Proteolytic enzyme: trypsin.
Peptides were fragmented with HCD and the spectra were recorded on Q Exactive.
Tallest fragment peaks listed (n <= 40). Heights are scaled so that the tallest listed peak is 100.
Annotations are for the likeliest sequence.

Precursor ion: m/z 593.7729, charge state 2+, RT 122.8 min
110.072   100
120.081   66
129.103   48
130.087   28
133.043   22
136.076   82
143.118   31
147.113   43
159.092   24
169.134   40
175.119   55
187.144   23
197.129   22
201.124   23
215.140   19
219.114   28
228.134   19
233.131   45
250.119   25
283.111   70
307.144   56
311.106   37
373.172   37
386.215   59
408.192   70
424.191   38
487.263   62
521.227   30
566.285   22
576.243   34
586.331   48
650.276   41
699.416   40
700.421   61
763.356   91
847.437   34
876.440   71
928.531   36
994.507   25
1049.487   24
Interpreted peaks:
immonium C(cam) 133.043
immonium Y 136.076
immonium W 159.092
y1 175.119
a2 283.111
b2 311.106
b3 424.191
y3 521.227
y4 650.276
y5 763.356
y6 876.440
Suggested sequence: M(ox)YLLEWC(cam)R, probability 99%
Molecular formula: C53H79N13O14S2
Cleavages seen: 5 of 7
Protein: Dihydrouridine synthase 2 (DUS2, A0A8V1A9P1)
Position in protein: 404-411
Precursor neutral mass: 1185.531 Da
Order not shown by the fragments: M1-Y2, W6-C7